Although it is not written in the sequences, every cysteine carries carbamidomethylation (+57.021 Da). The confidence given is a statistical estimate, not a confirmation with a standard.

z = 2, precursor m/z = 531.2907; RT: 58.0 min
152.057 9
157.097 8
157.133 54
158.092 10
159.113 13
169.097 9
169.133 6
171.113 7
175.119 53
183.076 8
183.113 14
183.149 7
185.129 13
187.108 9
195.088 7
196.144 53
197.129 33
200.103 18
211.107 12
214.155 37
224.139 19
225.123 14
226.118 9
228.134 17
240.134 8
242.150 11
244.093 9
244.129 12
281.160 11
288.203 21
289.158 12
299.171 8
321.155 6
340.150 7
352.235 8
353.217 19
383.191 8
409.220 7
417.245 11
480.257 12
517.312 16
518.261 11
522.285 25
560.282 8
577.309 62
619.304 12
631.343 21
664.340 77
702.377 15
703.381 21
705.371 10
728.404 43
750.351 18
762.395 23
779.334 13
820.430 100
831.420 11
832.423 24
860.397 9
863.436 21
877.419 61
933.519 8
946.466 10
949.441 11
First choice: QLGVSPAAYR - secure, 99%
Molecular formula: C47H76N14O14
Monoisotopic mass: 1060.5665 Da
Precursor mass error: +0.3 ppm
Explained intensity: 41%
Bond coverage: 8 of 9
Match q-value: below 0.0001
Source protein: Transcriptional regulator, AraC family (SPO0258, Q5LX50)
Position in protein: 303-312
Species: Ruegeria pomeroyi
Observed mass: 1060.567 Da
Order taken from the database: A8-Y9
Peak labels: 158.092 [y1-17], 175.119 [y1], 214.155 [a2], 224.139 [b2-18], 225.123 [b2-17], 226.118 [internal GVS-18], 240.134 [internal PAA], 242.150 [b2], 244.129 [internal GVS], 281.160 [b3-18], 289.158 [y5^2], 299.171 [b3], 321.155 [y2-17], 409.220 [y3], 480.257 [y4], 522.285 [parent-18^2], 560.282 [y5-17], 577.309 [y5], 664.340 [y6], 820.430 [y8], 933.519 [y9]
Probably mixed in: LNEAVDELR (2+), giving 228.134 [b2], 288.203 [y2], 417.245 [y3], 631.343 [y5], 702.377 [y6], 831.420 [y7]

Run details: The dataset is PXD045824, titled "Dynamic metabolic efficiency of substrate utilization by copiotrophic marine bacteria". Species listed for the study: Alteromonas macleodii and Ruegeria pomeroyi DSS-3. Sample details: strain: DSS-3; material: cells; medium: glucose + acetate. Protein cleavage by trypsin. The mass spectrometer used for acquisition was Orbitrap Fusion.